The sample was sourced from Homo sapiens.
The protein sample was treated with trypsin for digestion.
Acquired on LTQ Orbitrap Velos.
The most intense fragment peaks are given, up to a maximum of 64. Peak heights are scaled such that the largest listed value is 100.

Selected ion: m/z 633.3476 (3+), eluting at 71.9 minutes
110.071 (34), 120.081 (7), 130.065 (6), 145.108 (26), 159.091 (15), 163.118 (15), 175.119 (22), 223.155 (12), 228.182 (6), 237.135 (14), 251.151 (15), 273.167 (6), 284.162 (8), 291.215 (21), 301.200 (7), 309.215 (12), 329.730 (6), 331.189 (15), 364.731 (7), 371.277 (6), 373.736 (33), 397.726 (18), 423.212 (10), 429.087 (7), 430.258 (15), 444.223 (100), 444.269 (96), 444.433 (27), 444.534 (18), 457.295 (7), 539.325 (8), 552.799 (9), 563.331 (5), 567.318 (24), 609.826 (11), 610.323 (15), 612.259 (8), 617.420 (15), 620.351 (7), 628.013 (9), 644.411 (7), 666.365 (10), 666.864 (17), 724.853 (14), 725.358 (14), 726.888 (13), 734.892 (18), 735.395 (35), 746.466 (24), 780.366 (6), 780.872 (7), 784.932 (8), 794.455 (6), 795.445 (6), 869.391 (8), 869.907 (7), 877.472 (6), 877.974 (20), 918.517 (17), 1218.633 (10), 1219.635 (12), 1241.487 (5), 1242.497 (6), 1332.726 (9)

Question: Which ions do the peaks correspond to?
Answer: {"H immonium": 110.071, "W immonium": 159.091, "y1": 175.119, "b3²⁺": 284.162, "y4²⁺": 309.215, "b1": 331.189, "y5-H2O²⁺": 364.731, "y5²⁺": 373.736, "b5²⁺": 397.726, "b2": 430.258, "a3": 539.325, "y8²⁺": 552.799, "b3": 567.318, "y9²⁺": 609.826, "y9²⁺ iso1": 610.323, "y4": 617.420, "y10²⁺": 666.365, "y11²⁺": 734.892, "y5": 746.466, "y7": 918.517, "y9": 1218.633, "y9 iso1": 1219.635}

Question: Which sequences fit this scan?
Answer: (itraq4)-WVHLNWGDEGLK(itraq4)R
Certainty: secure, 99%

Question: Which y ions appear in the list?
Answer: y1, y4, y5, y7, y8, y9, y10 and y11.